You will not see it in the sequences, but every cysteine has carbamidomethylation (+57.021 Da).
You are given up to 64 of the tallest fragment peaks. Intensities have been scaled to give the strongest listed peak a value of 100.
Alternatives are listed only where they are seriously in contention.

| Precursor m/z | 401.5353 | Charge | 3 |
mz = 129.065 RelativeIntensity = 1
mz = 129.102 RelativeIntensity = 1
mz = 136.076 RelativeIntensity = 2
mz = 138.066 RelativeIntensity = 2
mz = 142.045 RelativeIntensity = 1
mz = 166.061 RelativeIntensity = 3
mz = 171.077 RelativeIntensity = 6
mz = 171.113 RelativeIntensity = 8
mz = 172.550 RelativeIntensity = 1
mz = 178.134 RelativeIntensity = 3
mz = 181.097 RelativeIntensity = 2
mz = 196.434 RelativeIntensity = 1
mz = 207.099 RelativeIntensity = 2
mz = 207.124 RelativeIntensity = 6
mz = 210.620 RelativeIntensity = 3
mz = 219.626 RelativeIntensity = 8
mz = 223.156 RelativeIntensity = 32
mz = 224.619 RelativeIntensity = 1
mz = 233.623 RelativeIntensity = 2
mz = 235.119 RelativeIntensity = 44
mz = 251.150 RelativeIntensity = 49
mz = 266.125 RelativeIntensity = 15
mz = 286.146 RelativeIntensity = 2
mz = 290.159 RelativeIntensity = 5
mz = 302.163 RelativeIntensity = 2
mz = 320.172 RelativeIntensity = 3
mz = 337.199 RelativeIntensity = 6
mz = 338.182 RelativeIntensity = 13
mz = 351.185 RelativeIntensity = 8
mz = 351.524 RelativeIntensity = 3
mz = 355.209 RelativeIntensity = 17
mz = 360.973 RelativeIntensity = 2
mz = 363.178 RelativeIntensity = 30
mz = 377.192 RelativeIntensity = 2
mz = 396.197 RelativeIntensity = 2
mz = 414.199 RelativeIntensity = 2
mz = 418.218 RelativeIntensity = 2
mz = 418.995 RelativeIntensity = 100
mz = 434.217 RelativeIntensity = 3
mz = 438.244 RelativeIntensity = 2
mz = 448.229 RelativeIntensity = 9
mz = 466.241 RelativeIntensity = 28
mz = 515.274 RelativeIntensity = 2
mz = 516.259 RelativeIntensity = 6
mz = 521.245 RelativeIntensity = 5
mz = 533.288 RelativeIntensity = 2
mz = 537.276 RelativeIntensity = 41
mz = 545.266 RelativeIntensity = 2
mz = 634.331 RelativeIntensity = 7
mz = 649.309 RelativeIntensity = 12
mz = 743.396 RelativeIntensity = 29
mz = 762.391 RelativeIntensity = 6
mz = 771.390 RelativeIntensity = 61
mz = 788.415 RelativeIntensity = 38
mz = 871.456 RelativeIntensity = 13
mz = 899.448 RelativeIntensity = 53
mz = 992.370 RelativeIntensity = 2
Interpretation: HLSQAPHQPTS
P(correct): 0.99
PTMs: none
Molecular formula: C51H79N17O17
Error: +0.1 ppm
Matched intensity: 63%
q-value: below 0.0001
Source protein: RWD domain-containing protein 4 (LOC113508826, A0A7E5X5K9)
Protein positions: 177-187
Observed mass: 1201.584 Da
Assigned peaks: 207.099 y2 | 251.150 b2 | 338.182 b3 | 466.241 b4 | 233.623 b4^2 | 537.276 b5 | 634.331 b6 | 771.390 b7 | 899.448 b8 | 414.199 y4-H2O | 320.172 b3-H2O | 448.229 b4-H2O | 224.619 b4-H2O^2 | 377.192 b7-H2O^2 | 223.156 a2 | 438.244 a4 | 743.396 a7 | 871.456 a8 | 207.124 int(PH-CO) | 235.119 int(PH) | 266.125 int(HQ) | 363.178 int(PHQ) | 434.217 int(QAPH)

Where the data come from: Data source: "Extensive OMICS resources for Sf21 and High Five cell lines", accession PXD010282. The study's record names Spodoptera frugiperda and Trichoplusia ni. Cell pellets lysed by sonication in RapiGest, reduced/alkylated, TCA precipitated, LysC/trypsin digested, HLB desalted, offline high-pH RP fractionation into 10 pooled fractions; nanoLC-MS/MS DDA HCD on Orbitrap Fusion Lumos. Sample details: strain: High Five; material: cells; extract: tryptic peptides, high pH reversed-phase prefractionated; method: MaxQuant Andromeda peak list, HCD FTMS. Enzyme used for proteolysis: trypsin. Note that fragments of known charge are reported as if singly charged.